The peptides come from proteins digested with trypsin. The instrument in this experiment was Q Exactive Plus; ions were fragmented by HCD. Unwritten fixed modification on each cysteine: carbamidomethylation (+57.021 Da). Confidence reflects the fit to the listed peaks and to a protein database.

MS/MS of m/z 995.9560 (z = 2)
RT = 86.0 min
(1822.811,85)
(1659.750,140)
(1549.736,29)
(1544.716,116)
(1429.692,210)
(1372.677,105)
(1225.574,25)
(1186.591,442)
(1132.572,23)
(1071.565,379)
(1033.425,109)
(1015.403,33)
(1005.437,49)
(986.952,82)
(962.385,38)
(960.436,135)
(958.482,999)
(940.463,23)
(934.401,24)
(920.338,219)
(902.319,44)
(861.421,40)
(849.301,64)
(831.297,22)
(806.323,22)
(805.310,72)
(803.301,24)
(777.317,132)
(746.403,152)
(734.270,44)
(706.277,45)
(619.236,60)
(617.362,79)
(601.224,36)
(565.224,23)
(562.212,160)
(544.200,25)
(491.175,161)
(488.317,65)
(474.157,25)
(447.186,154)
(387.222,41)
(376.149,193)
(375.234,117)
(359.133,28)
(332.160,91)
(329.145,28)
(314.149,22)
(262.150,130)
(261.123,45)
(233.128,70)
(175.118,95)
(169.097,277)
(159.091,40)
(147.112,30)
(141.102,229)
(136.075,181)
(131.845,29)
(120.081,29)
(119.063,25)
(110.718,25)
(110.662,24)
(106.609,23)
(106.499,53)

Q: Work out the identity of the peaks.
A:
  175.118 y1 +R
  262.150 y2 +S
  375.234 y3 +I
  488.317 y4 +I
  617.362 y5 +E
  746.403 y6 +E
  861.421 y7 +D
  958.482 y8 +P
  1071.565 y9 +L
  1186.591 y10 +D
  1372.677 y11 +W
  1429.692 y12 +G
  1544.716 y13 +D
  1659.750 y14 +D
  1822.811 y15 +Y
  960.436 y16^2 +P
  169.097 b2 +AP
  332.160 b3 +Y
  447.186 b4 +D
  562.212 b5 +D
  619.236 b6 +G
  805.310 b7 +W
  920.338 b8 +D
  1033.425 b9 +L
  940.463 y8-18
  314.149 b3-18
  544.200 b5-18
  601.224 b6-18
  1015.403 b9-18
  141.102 a2
  777.317 a7
  986.952 precursor-18^2
  233.128 internal PY-28
  261.123 internal PY
  359.133 internal DGW
  376.149 internal PYD
  474.157 internal DDGW
  491.175 internal PYDD
  136.075 immonium Y
  159.091 immonium W

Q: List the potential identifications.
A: APYDDGWDLPDEEIISR
Assignment confidence: 99%

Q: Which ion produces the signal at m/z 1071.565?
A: For m/z 1071.565, the assignment is y9: the last 9 residues (LPDEEIISR), charge 1+.